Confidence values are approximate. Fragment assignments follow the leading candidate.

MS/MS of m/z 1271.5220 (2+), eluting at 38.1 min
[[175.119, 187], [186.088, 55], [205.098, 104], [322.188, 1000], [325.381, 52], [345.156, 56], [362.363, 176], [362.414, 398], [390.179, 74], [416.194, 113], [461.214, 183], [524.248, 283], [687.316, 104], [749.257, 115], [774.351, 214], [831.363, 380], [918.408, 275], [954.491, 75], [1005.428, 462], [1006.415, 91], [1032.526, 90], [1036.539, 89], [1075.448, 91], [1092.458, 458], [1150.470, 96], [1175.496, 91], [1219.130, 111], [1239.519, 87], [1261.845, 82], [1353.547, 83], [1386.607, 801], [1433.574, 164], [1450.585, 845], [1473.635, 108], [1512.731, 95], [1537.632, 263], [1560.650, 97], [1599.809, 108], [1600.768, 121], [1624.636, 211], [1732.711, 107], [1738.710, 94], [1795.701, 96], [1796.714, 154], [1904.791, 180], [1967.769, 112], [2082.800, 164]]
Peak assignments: y(1) (175.119), y(2) (322.188), y(4) (524.248), y(5) (687.316), y(6) (774.351), y(7) (831.363), y(8) (918.408), y(9) (1005.428), y(10) (1092.458), y(11) (1239.519), y(12) (1353.547), y(14) (1537.632), y(16) (1738.710), y(17) (1795.701), y(19) (1967.769), b(2) (205.098), b(4) (390.179), b(5) (461.214), b(15) (1450.585), b(17) (1624.636), y(10)-NH3 (1075.448), y(11)-CH4SO (1175.496), y(13)-NH3 (1433.574), y(14)-CH4SO (1473.635), internal-AN (186.088), y(17) M+1 (1796.714)
Leading candidate: FGANANGN[Deamidated]GNSSPNM[Oxidation]SSSGSYSDFR (uncertain, 50%); alternatively FGANANGNGN[Deamidated]SSPNM[Oxidation]SSSGSYSDFR (outside chance, 20%); alternatively FGANAN[Deamidated]GNGNSSPNM[Oxidation]SSSGSYSDFR (outside chance, 10%)

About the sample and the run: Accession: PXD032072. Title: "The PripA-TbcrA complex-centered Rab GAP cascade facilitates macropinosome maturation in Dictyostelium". The sample originates from Dictyostelium discoideum. Proteolysis was carried out with trypsin. The measurements used Q Exactive as the mass spectrometer and HCD for fragmentation.